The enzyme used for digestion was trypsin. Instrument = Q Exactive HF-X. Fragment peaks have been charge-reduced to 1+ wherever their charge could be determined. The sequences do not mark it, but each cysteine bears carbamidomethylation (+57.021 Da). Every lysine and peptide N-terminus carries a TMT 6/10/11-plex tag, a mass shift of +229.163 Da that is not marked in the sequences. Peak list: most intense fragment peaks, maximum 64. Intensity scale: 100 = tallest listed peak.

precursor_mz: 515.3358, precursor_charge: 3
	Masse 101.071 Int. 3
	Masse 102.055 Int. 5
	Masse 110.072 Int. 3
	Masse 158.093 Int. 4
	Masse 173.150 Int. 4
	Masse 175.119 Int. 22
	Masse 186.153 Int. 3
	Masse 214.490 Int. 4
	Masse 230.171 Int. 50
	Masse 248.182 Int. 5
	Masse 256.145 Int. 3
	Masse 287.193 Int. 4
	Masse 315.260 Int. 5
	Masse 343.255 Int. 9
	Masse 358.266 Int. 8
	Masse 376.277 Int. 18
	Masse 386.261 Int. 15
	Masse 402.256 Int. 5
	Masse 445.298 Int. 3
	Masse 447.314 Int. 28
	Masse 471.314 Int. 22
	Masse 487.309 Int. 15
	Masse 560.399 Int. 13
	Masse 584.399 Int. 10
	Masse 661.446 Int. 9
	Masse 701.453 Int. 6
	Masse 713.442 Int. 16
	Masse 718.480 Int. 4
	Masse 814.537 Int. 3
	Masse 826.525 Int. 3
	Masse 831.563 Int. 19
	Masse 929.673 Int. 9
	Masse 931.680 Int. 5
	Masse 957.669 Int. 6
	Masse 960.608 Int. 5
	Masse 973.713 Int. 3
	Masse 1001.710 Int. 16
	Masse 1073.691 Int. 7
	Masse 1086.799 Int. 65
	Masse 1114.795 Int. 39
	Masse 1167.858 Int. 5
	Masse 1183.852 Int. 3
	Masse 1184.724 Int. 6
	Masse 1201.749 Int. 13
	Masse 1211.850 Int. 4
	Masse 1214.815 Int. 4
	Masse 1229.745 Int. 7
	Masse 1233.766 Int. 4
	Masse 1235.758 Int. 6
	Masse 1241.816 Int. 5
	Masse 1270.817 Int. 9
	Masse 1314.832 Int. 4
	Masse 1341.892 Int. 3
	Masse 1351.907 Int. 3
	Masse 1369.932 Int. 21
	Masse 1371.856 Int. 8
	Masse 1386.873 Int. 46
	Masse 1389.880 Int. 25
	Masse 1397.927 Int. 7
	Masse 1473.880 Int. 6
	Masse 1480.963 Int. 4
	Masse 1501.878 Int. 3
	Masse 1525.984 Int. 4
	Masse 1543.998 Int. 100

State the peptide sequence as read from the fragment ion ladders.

Precursor: m/z 515.3358; charge: 3+; neutral mass: 1542.986 Da.

Reading from the C-terminal end, the y series starts at water plus a proton (19.018):
y1 175.119: +156.101 = R
y(n) 718.480: +543.361 = residues left unassigned
y(n) 831.563: +113.083 = L/I
y(n) 960.608: +129.045 = E
y(n) 1073.691: +113.083 = L/I
y(n) 1201.749: +128.058 = Q
Interval from the last y ion to the full peptide (MH+): 342.24 = L/I with the terminal +229.16

b-ion series, N-terminus onward, starting at 1.007 (a proton):
b1 343.255: +342.248 = L/I with the terminal +229.16
b2 471.314: +128.059 = Q
b3 584.399: +113.085 = L/I
b4 713.442: +129.043 = E
b5 826.525: +113.083 = L/I
b7 1270.817: +444.292 = a gap (could be K(+229.16) + S, in either order)
Mass difference, last b ion to MH+ minus H2O: 255.17 = a gap (could be R + V, in either order)

Joining the ladders at b 1270.817 and y 175.119: 99.06 = V

Putting the steps together: LQLEL<gap 444.292>VR. This is not a full sequence. Leu and Ile weigh the same, so both are written L.

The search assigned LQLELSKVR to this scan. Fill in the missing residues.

- SK(tmt): calculated 444.290, observed 444.292
The whole peptide comes to 1542.986 Da, against 1542.986 measured.

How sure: very high, 99%
Matched peaks:
1543.998  p
230.171  cleaved tag
471.314  b2
175.119  y1
831.563  y5
713.442  b4
1201.749  y8
584.399  b3
1270.817  b7
343.255  b1
1073.691  y7
1184.724  y8-NH3
701.453  y4-NH3
102.055  Imm-E
315.260  a1
960.608  y6
158.093  y1-NH3
718.480  y4
826.525  b5
814.537  y5-NH3
101.071  Imm-Q